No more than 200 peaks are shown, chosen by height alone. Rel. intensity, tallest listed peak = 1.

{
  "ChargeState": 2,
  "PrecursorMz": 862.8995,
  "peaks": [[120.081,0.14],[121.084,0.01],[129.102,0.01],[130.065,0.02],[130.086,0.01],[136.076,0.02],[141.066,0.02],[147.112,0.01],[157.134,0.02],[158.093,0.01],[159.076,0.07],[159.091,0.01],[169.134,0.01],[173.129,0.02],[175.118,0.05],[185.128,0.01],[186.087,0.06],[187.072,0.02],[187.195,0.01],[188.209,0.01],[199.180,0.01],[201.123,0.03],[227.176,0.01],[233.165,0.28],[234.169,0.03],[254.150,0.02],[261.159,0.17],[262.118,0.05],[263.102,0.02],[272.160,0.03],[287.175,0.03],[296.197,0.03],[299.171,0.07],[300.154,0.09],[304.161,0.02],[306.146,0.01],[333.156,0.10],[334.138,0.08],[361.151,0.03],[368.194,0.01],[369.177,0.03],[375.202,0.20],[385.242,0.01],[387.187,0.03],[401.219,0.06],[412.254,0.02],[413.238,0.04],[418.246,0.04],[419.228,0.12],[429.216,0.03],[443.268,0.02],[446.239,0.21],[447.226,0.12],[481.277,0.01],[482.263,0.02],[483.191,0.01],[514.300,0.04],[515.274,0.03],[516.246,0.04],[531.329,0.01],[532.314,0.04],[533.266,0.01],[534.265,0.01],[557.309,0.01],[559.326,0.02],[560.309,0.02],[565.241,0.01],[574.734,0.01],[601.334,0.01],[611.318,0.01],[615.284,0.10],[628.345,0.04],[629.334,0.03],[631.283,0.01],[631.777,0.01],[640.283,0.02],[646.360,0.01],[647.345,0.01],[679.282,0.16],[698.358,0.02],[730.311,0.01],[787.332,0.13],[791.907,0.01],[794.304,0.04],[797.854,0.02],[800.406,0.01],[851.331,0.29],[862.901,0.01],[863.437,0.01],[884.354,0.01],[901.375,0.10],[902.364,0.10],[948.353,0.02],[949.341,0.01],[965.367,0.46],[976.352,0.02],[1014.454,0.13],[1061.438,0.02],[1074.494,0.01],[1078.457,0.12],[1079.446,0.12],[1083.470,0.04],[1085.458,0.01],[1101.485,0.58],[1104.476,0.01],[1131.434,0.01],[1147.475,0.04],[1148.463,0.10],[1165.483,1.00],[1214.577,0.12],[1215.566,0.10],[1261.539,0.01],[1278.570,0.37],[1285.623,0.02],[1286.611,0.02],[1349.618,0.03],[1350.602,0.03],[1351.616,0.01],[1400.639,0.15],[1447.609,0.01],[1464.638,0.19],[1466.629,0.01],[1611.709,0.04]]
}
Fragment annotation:
175.12  y1+ +R
304.16  y2+ +E
565.24  y4+ +M(ox)N
679.28  y5+ +N
794.30  y6+ +D
851.33  y7+ +G
965.37  y8+ +N
483.19  y8++
1078.46  y9+ +L
1165.48  y10+ +S
1278.57  y11+ +I
1349.62  y12+ +A
1464.64  y13+ +N(deam)
1611.71  y14+ +F
261.16  b2+ +IF
447.23  b4+ +N(deam)A
560.31  b5+ +I
647.35  b6+ +S
158.09  y1-NH3+
615.28  y5-CH4SO+
730.31  y6-CH4SO+
787.33  y7-CH4SO+
901.38  y8-CH4SO+
948.35  y8-NH3+
1014.45  y9-CH4SO+
1061.44  y9-NH3+
1101.49  y10-CH4SO+
1147.48  y10-H2O+
1148.46  y10-NH3+
574.73  y10-NH3++
1214.58  y11-CH4SO+
1261.54  y11-NH3+
631.28  y11-NH3++
1400.64  y13-CH4SO+
1447.61  y13-NH3+
797.85  y14-NH3++
429.22  b4-H2O+
629.33  b6-H2O+
233.17  a2+
419.23  a4+
532.31  a5+
862.90  prec++
157.13  int. AI-CO
159.08  int. N(deam)A-CO
173.13  int. IS-CO
185.13  int. AI
187.07  int. N(deam)A
201.12  int. IS
254.15  int. AIS-H2O
263.10  int. FN(deam)
272.16  int. AIS
300.15  int. N(deam)AI
334.14  int. FN(deam)A
385.24  int. AISL
387.19  int. N(deam)AIS
120.08  imm. F
121.08  imm. F iso1
234.17  a2+ iso1
Sequences that fit:
1. IFN(deam)AISLNGDNM(ox)NER [very weak]
Precursor neutral mass: 1723.784 Da

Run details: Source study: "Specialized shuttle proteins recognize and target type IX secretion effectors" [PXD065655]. The sample material stems from Flavobacterium johnsoniae. Sample conditions: strain: CJ1827 (streptomycin-resistant derivative of ATCC 17061); material: cell lysate; medium: Casitone Yeast Extract (CYE); extract: anti-GFP co-immunoprecipitation after DSSO cross-linking. Protease used: trypsin. Instrument of acquisition: Q Exactive Plus. The peak lists were processed by MaxQuant, which moves fragments of known charge to their 1+ m/z.